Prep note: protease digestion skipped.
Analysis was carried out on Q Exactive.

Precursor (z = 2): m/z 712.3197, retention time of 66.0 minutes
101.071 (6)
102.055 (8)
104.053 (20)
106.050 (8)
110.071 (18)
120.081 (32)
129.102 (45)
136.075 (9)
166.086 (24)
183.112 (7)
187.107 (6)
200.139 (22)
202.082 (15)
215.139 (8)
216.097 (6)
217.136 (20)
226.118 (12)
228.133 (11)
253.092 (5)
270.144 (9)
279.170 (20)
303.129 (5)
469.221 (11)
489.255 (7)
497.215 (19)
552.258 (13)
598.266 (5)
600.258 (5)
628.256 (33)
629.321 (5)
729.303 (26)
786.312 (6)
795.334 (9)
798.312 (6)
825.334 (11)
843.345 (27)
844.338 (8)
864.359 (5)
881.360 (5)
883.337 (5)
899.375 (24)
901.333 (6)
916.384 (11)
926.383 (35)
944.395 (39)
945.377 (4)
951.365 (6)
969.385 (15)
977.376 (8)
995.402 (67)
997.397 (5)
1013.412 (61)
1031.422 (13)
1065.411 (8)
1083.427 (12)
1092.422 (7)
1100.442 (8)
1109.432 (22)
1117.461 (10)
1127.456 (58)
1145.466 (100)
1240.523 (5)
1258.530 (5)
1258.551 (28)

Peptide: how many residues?
Residues: 12.

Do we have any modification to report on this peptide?
No.

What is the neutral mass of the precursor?
Neutral mass: 1422.625 Da; formula: (m/z − 1.00728) × 2.

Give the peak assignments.
1145.47: b10+, 1013.41: b9-H2O+, 1127.46: b10-H2O+, 944.40: b8+, 926.38: b8-H2O+, 628.26: b5+, 120.08: immonium F, 1258.55: b11+, 843.35: b7+, 729.30: b6+, 166.09: y1+, 200.14: internal NI-CO, 279.17: y2+, 104.05: immonium M, 217.14: a2+, 497.22: b4+, 110.07: immonium H, 202.08: internal SN, 1031.42: b9+, 469.22: a4+, 825.33: b7-H2O+, 228.13: internal NI, 216.10: internal TN, 600.26: a5+, 253.09: internal DH, 303.13: internal NTS

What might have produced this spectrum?
MLDHMTNTSNIF, probability 0.99